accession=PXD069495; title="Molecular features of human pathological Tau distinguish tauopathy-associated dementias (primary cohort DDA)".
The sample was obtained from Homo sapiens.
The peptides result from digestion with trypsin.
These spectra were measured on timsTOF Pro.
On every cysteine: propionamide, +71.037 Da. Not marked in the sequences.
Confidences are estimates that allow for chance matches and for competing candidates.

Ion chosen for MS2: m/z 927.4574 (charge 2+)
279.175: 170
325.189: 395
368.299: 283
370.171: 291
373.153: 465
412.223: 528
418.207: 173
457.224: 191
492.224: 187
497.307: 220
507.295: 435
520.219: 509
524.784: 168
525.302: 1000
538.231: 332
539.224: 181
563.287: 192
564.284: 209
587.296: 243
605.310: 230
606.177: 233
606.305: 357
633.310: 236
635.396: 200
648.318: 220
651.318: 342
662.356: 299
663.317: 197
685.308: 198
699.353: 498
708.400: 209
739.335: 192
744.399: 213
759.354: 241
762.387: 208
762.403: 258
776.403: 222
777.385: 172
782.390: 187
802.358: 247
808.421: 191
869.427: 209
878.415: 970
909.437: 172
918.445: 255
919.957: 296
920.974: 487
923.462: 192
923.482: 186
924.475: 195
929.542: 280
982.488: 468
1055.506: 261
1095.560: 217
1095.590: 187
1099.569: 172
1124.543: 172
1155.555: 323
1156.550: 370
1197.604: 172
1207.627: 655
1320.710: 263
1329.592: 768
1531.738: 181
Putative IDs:
#1 VPQSICTMFNVMVDAK (confidence 0.99)
Modified residues: only the fixed ones; Share of listed intensity explained: 31%; Backbone bonds with an ion: 8 of 15; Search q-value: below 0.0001; Measured neutral mass: 1852.900 Da
Explained peaks:
563.287  y5
662.356  y6
776.403  y7
923.462  y8
1155.555  y10
1329.592  y11
325.189  b3
412.223  b4
525.302  b5
699.353  b6
507.295  b5-H2O
782.390  b7-H2O
497.307  a5
918.445  parent-H2O²⁺
1156.550  y10 M+1